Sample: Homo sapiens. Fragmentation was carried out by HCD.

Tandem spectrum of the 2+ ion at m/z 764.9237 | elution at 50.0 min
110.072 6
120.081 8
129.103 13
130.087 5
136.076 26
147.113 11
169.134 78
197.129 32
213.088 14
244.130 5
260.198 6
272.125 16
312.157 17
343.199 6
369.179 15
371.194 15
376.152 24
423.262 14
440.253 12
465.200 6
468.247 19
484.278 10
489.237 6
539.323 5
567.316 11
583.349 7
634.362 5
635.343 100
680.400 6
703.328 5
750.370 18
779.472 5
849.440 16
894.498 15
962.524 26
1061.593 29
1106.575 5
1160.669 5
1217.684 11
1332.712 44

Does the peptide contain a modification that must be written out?
The answer is no.

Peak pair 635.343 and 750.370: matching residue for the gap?
Difference 115.027, in line with aspartate (D) (residue mass 115.027).

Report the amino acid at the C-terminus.
Lysine, symbol K.

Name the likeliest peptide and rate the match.
PVDGVVLVDPDYLK
Match confidence: 99%

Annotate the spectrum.
y(1)+ at 147.11, y(2)+ at 260.20, y(3)+ at 423.26, y(5)+ at 635.34, y(6)+ at 750.37, y(7)+ at 849.44, y(8)+ at 962.52, y(9)+ at 1061.59, y(10)+ at 1160.67, y(11)+ at 1217.68, y(12)+ at 1332.71, b(2)+ at 197.13, b(3)+ at 312.16, b(4)+ at 369.18, b(5)+ at 468.25, b(6)+ at 567.32, b(7)+ at 680.40, b(8)+ at 779.47, b(9)+ at 894.50, b(11)+ at 1106.58, y(1)-H2O+ at 129.10, y(1)-NH3+ at 130.09, a(2)+ at 169.13, a(5)+ at 440.25, a(6)+ at 539.32, internal DP at 213.09, internal VDG at 272.13, internal VDGV at 371.19, internal PDY at 376.15, internal PDYL at 489.24, imm. Y at 136.08

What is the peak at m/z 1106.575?
That peak, m/z 1106.575, is b(11)+: the first 11 residues (PVDGVVLVDPD), charge 1+.

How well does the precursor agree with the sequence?
The calculated m/z equals 764.9165; accordingly, the error equals +9.4 ppm.

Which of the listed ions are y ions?
y1, y2, y3, y5, y6, y7, y8, y9, y10, y11 and y12.